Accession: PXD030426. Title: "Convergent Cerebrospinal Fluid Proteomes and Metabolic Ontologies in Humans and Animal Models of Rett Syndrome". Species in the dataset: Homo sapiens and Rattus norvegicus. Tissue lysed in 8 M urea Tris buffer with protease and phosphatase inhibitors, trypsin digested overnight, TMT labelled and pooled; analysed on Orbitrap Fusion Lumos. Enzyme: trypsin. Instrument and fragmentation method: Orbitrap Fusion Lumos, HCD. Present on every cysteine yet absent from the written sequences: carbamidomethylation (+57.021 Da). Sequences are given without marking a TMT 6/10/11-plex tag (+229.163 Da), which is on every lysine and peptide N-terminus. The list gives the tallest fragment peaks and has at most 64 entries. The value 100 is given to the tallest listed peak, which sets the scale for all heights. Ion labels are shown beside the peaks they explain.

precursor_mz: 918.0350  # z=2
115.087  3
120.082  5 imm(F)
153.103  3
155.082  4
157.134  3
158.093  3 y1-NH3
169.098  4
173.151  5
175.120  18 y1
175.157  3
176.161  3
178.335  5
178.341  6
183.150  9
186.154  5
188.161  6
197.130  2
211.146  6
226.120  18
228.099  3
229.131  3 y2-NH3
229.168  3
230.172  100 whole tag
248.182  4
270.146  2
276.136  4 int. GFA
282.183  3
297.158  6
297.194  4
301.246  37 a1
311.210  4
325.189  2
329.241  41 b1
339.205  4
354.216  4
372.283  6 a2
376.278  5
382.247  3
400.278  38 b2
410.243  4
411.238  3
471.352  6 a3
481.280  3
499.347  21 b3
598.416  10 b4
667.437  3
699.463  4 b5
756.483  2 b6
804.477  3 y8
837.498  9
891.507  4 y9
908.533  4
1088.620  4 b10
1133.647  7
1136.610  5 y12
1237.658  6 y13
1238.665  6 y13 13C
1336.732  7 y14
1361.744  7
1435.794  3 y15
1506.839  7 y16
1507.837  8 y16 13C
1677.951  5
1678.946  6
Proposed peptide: VAVVTGSTSGIGFAIAR
Match confidence: 0.99
Modifications: only the fixed ones
Elemental formula: C79[13C]4H140N21[15N]O24
Matched intensity: 66%
Bonds covered: 10 of 16
Species: Homo sapiens
Order not fixed by the main ion series: S7-T8, I11-A16